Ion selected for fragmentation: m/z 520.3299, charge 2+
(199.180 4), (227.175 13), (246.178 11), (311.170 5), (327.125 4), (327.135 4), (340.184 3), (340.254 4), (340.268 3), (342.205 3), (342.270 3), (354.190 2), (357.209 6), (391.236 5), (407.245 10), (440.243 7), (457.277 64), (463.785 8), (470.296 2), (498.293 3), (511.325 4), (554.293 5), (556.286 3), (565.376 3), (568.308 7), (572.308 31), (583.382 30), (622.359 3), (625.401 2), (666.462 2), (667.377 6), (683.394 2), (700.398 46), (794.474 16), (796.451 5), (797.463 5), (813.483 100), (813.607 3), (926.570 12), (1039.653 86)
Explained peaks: 246.178 is y2+ +VK; 457.277 is y4+ +PN; 572.308 is y5+ +D; 700.398 is y6+ +K; 813.483 is y7+ +L; 407.245 is y7++; 926.570 is y8+ +I; 463.785 is y8++; 227.175 is b2+ +II; 340.254 is b3+ +L; 583.382 is b5+ +KD; 794.474 is b7+ +PN; 440.243 is y4-NH3+; 554.293 is y5-H2O+; 796.451 is y7-NH3+; 565.376 is b5-H2O+; 199.180 is a2+; 511.325 is p-H2O++; 1039.653 is p+; 311.170 is internal-PNV; 470.296 is internal-ILKD
ID: IILKDPNVK, 0.99
Modifications: none
Theoretical neutral mass: 1038.6437 Da
Backbone bonds with an ion: 6 of 8
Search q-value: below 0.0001
Source protein: Succinate--CoA ligase [ADP-forming] subunit beta (sucC, A5FHX8)
Position in protein: 313-321
Taxon: Flavobacterium johnsoniae
Precursor neutral mass: 1038.645 Da
Order taken from the database: P6-N7, V8-K9

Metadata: Species sampled: Flavobacterium johnsoniae. Recorded for this sample: medium: CYE medium. The sample was digested using trypsin. Note that the instrument was timsTOF Pro.